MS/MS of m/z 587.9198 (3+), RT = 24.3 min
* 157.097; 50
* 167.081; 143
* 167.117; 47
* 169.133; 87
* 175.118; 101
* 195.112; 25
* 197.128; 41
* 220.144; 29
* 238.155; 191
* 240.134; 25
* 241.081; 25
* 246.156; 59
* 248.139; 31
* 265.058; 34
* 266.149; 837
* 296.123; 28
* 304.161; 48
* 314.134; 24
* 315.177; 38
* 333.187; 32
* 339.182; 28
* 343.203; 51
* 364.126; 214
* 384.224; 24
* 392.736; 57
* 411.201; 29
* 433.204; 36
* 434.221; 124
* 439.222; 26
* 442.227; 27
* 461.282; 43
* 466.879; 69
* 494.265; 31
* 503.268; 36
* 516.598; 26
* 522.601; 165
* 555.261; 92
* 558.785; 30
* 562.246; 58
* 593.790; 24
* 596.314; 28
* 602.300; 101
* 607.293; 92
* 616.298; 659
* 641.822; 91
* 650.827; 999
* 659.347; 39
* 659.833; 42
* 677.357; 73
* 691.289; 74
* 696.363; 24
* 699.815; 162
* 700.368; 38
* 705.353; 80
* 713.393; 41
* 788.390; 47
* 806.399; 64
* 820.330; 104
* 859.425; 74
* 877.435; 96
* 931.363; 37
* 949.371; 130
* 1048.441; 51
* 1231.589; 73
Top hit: S(+79.97)PVPS(+79.97)EKAESEKSAR
Certainty: very high, 99%
PTMs: phosphorylation on S1 and phosphorylation on S5; Elemental formula: C66H114N20O32P2; Calculated mass: 1760.7383 Da; Mass error: -0.4 ppm; Matched intensity: 58%; Backbone bonds with an ion: 10 of 14; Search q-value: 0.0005; Observed mass: 1760.738 Da; Order not fixed by the main ion series: S1-P2, P4-E6, S10-E11
Interpreted peaks:
- 167.081: b2-H3PO4
- 169.133: int PV-CO
- 175.118: y1
- 197.128: int PV
- 246.156: y2
- 265.058: b2
- 266.149: b3-H3PO4
- 315.177: y3-H2O
- 333.187: y3
- 339.182: y6++
- 364.126: b3
- 439.222: y8++
- 461.282: y4
- 466.879: y12+++
- 494.265: y9-H2O++
- 503.268: y9++
- 555.261: p-H3PO4+++
- 558.785: y10-H2O++
- 602.300: y11-H3PO4++
- 650.827: y12-H3PO4++
- 659.347: y6-H2O
- 677.357: y6
- 699.815: y12++
- 700.368: y13-H3PO4++
- 788.390: y7-H2O
- 806.399: y7
- 859.425: y8-H2O
- 877.435: y8

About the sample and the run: Species listed for the study: Homo sapiens and Doryteuthis pealeii. The study examines how extensive ADAR-mediated RNA editing (protein recoding) in the squid Doryteuthis pealeii reshapes the proteome, covering protein abundance, stability, subcellular localization, post-translational modifications and enzyme activity. It uses multi-protease abundance proteomics, phosphoproteomics and solvent-shift assays, with follow-up functional work on edited variants of the E3 ligase MARCHF5. Multi-protease digestion for abundance proteomics, phosphopeptide enrichment, and solvent-shift protein stability assays; LC-MS/MS on an Orbitrap Exploris 480. Peptides were generated by digestion with trypsin. Acquisition details: instrument Orbitrap Exploris 480, fragmentation HCD.